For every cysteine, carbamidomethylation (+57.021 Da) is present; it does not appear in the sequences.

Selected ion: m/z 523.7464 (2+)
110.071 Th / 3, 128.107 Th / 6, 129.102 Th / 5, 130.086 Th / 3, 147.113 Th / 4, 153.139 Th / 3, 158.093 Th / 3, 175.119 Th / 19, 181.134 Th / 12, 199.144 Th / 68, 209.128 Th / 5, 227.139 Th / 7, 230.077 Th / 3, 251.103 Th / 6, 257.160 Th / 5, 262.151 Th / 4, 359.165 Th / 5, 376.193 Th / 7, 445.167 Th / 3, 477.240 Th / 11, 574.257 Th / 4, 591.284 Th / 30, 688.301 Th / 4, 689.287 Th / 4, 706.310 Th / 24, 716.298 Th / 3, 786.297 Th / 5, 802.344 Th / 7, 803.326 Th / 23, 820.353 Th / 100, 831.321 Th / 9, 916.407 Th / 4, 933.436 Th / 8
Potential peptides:
  [Acetyl]-AINDNTNSR, probability 99%
PTMs: acetylation on the N-terminus; Chemical formula: C40H67N15O18; Mass error: -0.6 ppm; Intensity explained: 85%; Cleavages seen: 8 of 8; Organism: Homo sapiens
What each peak is:
ion	m/z
y1-NH3+	158.093
y1+	175.119
a2+	199.144
b2-H2O+	209.128
b2+	227.139
int(ND)	230.077
y2+	262.151
y3-NH3+	359.165
y3+	376.193
int(NDNT)	445.167
y4+	477.240
y5-NH3+	574.257
y5+	591.284
y6-H2O+	688.301
y6-NH3+	689.287
y6+	706.310
y7-H2O+	802.344
y7-NH3+	803.326
y7+	820.353
y8-NH3+	916.407
y8+	933.436

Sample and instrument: The sample was sourced from Homo sapiens. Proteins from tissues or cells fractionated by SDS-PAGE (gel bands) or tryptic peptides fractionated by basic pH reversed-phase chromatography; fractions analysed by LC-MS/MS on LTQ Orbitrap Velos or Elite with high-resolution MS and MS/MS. Sample conditions: clinical group: histologically normal; time: adult; material: testis; extract: SDS-PAGE gel protein fractionation; method: gel fractionation, LTQ Orbitrap Elite; fraction: 22. Digest: trypsin. Frag. method: HCD.